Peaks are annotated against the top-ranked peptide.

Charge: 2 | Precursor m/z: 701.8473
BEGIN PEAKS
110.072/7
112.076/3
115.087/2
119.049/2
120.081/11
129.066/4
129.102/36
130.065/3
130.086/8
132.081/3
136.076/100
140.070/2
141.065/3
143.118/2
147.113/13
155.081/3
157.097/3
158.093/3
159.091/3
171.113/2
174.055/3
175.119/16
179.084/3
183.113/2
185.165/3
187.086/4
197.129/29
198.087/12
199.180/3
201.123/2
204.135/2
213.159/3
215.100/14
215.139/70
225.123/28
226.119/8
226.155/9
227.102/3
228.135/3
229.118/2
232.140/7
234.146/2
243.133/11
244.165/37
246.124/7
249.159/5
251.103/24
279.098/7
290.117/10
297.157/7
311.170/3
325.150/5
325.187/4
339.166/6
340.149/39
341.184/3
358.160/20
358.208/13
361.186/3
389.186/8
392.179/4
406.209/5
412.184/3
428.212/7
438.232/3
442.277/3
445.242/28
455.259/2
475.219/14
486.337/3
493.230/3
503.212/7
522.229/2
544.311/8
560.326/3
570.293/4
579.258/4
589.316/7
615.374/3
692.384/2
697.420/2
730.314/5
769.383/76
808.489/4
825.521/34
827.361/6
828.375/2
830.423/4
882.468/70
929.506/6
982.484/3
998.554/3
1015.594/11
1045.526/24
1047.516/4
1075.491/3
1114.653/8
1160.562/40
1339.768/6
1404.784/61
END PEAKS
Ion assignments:
- y1 +K, 147.113
- y2 +P, 244.165
- y3 +N, 358.208
- y4 +S, 445.242
- y5 +V, 544.311
- y8 +D[Dehydrated]GA, 769.383
- y9 +L, 882.468
- y10 +Y, 1045.526
- y11 +D, 1160.562
- b2 +EL, 243.133
- b3 +D, 358.160
- y1-H2O, 129.102
- y1-NH3, 130.086
- y2-H2O, 226.155
- y3-NH3, 341.184
- y4-NH3, 428.212
- b2-H2O, 225.123
- b3-H2O, 340.149
- b4-H2O, 503.212
- a2, 215.139
- internal GA, 129.066
- internal AV-CO, 143.118
- internal AV, 171.113
- internal LD-CO, 201.123
- internal GAV, 228.135
- internal LD, 229.118
- internal DY-CO, 251.103
- internal DY, 279.098
- internal D[Dehydrated]GAV, 325.150
- internal LD[Dehydrated]GA, 339.166
- internal LDY, 392.179
- imm. Y, 136.076
Candidate: ELDYLD[Dehydrated]GAVSNPK, 0.85
Chemical formula: C62H95N15O22
Mass error: +1.7 ppm
Explained intensity: 62%
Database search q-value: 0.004
Protein match: Phosphoglycerate kinase (LOC100831948, I1HI25)
Position in protein: 252-264
Taxon: Brachypodium distachyon
Neutral mass: 1401.680 Da

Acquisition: Species sampled: Brachypodium distachyon. Co-IP eluates run briefly on 12.5% SDS-PAGE, excised as single band, reduced, alkylated, in-gel trypsin digested; nanoLC on C18 PepMap 25 cm, 30 min gradient; Q Exactive HF-X top-15 DDA with HCD. Protein cleavage by trypsin. Fragment m/z values are singly charged equivalents where a charge could be assigned, and as recorded otherwise.